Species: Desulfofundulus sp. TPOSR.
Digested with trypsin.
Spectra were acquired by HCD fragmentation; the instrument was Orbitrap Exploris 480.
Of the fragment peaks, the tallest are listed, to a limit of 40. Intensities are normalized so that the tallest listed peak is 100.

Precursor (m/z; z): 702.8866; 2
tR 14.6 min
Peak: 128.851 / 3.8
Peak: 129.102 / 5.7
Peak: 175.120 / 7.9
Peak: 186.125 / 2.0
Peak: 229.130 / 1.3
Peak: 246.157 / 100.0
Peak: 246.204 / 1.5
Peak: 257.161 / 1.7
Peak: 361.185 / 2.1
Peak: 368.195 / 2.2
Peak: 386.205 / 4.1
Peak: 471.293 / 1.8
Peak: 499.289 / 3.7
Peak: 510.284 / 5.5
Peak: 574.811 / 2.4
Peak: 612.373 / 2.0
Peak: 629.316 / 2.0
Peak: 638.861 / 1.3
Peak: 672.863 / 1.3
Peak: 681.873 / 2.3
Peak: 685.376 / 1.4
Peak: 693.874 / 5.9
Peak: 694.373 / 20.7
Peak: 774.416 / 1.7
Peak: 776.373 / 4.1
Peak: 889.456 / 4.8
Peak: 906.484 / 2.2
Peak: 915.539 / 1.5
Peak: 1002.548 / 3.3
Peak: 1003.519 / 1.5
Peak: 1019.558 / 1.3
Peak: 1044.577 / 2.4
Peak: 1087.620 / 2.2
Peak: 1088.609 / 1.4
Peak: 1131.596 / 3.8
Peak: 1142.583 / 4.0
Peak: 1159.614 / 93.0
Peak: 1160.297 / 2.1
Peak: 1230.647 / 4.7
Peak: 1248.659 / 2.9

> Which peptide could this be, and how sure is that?
  AGKEIIFREDAR, near certain, 99%

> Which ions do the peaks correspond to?
175.120 → y1+
186.125 → GK internal
229.130 → y2-NH3+
246.157 → y2+
257.161 → b3+
361.185 → y3+
368.195 → b4-H2O+
386.205 → b4+
471.293 → a5+
499.289 → b5+
510.284 → y8++
574.811 → y9++
612.373 → b6+
638.861 → y10++
693.874 → p-H2O++
694.373 → p-NH3++
776.373 → y6-NH3+
889.456 → y7-NH3+
906.484 → y7+
915.539 → b8+
1002.548 → y8-NH3+
1019.558 → y8+
1044.577 → b9+
1131.596 → y9-NH3+
1142.583 → b10-NH3+
1159.614 → b10+
1230.647 → b11+

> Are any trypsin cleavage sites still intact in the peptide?
Yes; the enzyme missed 2, after K3 and R8.

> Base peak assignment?
The annotation at m/z 246.157 is y2+, which stands for the last 2 residues (AR), charge 1+.

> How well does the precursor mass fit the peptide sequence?
+4.6 ppm, based on a calculated m/z of 702.8833.

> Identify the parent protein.
Chaperonin GroEL (groL, A0A6N7INE3, Desulfofundulus thermobenzoicus), residues 2 to 13; number of other genes with the same peptide: 1.